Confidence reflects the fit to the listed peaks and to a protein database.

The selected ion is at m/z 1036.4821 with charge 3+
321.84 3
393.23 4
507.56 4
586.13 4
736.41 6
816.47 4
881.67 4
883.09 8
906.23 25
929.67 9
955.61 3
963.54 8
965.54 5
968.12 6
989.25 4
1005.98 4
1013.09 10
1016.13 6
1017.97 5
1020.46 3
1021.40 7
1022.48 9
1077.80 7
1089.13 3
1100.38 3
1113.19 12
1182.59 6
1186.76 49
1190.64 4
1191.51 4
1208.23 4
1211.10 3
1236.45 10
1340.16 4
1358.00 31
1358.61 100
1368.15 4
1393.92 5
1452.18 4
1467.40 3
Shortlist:
- [+43.0058]-YDAPFVFAEVNADVVDWIQQDDGSVHK: tentative, 40%
Measured neutral mass: 3106.424 Da
Peak labels: 393.23 (b3) | 507.56 (y9++) | 736.41 (b6) | 906.23 (y24+++ or y16++) | 929.67 (y25+++) | 963.54 (y17++) | 968.12 (y26+++) | 1013.09 (y18++) | 1077.80 (y19++) | 1113.19 (y20++) | 1182.59 (b10) | 1186.76 (y21++) | 1236.45 (y22++) | 1358.61 (y24++) | 1393.92 (y25++)

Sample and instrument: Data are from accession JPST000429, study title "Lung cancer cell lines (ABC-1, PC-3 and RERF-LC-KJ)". The sample was sourced from Homo sapiens. Recorded for this sample: strain: PC-3; material: cells; health: lung adenocarcinoma. The proteins had been digested by trypsin. Spectra were recorded on LTQ Orbitrap using CID fragmentation. Fragment m/z values are accurate only to about 0.5.